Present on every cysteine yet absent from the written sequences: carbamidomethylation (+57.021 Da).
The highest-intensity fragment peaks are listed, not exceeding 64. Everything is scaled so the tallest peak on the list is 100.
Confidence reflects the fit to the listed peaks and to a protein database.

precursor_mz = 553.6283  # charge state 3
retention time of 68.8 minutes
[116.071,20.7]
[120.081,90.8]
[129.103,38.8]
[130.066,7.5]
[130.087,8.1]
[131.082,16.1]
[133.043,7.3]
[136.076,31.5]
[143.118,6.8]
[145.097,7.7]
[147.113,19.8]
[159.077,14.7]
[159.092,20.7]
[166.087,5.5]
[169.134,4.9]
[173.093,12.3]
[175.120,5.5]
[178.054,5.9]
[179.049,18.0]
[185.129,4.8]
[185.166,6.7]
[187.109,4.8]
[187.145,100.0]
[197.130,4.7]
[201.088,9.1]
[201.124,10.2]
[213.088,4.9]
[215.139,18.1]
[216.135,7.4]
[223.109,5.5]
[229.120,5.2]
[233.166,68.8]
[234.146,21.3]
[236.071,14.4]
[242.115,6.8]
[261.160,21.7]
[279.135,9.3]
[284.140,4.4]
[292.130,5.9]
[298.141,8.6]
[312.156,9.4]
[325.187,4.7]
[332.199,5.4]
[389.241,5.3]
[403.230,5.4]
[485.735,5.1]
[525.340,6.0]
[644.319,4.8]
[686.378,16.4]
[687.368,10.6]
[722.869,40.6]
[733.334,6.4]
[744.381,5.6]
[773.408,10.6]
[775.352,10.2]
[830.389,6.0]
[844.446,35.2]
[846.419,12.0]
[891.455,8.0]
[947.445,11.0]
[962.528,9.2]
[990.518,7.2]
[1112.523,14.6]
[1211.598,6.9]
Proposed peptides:
  TIAEELDRTPAEVSK 0.60
  another sequence or form 0.40
Neutral mass: 1657.863 Da
Assigned peaks: 129.103 (y1-H2O) | 130.087 (y1-NH3) | 147.113 (y1) | 187.145 (a2) | 197.130 (b2-H2O) | 215.139 (b2) | 216.135 (y2-H2O) | 234.146 (y2) | 298.141 (internal PAE) | 722.869 (y13++)

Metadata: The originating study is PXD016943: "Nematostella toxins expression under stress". Species: Nematostella vectensis. Sample details: material: whole polyps (3 females pooled); strain: North Carolina population; treatment: control (20 °C, normal conditions). Proteins were proteolysed with trypsin. Recorded with HCD fragmentation (instrument: Q Exactive).